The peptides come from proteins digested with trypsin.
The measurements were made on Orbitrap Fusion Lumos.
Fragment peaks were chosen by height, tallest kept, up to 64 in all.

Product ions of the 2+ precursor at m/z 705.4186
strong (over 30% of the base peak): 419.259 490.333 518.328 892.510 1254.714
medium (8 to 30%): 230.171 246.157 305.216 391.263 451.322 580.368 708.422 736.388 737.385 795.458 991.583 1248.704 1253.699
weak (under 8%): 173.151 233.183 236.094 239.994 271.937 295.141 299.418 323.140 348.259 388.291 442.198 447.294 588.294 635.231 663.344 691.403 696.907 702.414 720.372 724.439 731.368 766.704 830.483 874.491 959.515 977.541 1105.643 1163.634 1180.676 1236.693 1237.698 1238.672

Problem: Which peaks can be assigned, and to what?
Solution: 305.216 = whole tag, 391.263 = a1, 419.259 = b1, 442.198 = internal PSQE, 451.322 = y1, 490.333 = a2, 518.328 = b2, 580.368 = y2, 691.403 = y3-NH3, 696.907 = precursor-NH3^2, 702.414 = b4, 708.422 = y3, 795.458 = y4, 874.491 = y5-H2O, 892.510 = y5, 959.515 = b6, 991.583 = y6

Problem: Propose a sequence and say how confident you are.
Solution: (+304.21)-NVPSQEK(+304.21)
Assignment confidence: 99%

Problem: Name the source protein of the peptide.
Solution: Sodium-driven chloride bicarbonate exchanger (Slc4a10, Q5DTL9), residues 443 to 449; the same sequence is also encoded elsewhere (other genes: 1).

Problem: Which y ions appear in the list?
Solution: y1, y2, y3, y4, y5 and y6.

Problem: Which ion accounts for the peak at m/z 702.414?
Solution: The ion at m/z 702.414 is b4, corresponding to the first 4 residues (NVPS), charge 1+.

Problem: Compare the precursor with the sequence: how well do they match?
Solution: Error in ppm: +3.9 (calculated m/z 705.4158).